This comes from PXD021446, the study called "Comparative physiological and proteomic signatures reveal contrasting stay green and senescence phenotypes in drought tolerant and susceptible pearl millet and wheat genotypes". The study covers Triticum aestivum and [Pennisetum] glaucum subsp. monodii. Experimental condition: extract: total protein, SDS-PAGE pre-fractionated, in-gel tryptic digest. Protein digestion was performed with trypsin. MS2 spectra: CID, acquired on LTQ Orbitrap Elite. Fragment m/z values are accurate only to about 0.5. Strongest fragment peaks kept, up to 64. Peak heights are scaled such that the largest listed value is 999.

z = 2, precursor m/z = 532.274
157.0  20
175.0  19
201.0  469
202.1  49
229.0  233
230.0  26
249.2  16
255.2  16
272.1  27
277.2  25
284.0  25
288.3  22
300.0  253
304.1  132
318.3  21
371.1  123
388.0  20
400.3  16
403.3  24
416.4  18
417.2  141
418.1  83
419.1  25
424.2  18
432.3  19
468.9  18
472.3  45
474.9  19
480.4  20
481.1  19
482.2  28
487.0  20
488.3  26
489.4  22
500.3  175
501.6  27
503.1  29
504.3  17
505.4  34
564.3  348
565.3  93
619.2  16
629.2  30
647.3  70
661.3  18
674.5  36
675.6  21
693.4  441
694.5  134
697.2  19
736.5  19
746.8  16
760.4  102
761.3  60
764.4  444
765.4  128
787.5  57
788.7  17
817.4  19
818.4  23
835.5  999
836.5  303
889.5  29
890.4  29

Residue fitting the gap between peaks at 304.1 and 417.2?
The residue matching the gap of 113.1 is leucine or isoleucine (L/I), residue mass 113.1.

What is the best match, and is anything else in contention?
DIAAEFLER
Posterior probability: 0.99
Runners-up: none

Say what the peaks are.
m/z 304.1: y2
m/z 417.2: y3
m/z 564.3: y4
m/z 693.4: y5
m/z 764.4: y6
m/z 835.5: y7
m/z 229.0: b2
m/z 300.0: b3
m/z 371.1: b4
m/z 500.3: b5
m/z 647.3: b6
m/z 760.4: b7
m/z 889.5: b8
m/z 818.4: y7-NH3
m/z 482.2: b5-H2O
m/z 629.2: b6-H2O
m/z 201.0: a2
m/z 272.1: a3
m/z 472.3: a5
m/z 565.3: y4 iso1
m/z 694.5: y5 iso1
m/z 761.3: b7 iso1
m/z 765.4: y6 iso1
m/z 836.5: y7 iso1

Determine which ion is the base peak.
That's y7 at m/z 835.5, in other words the last 7 residues (AAEFLER), charge 1+.

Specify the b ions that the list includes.
b2, b3, b4, b5, b6, b7 and b8.

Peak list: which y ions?
y2, y3, y4, y5, y6 and y7.

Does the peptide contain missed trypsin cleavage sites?
Missed sites: 0.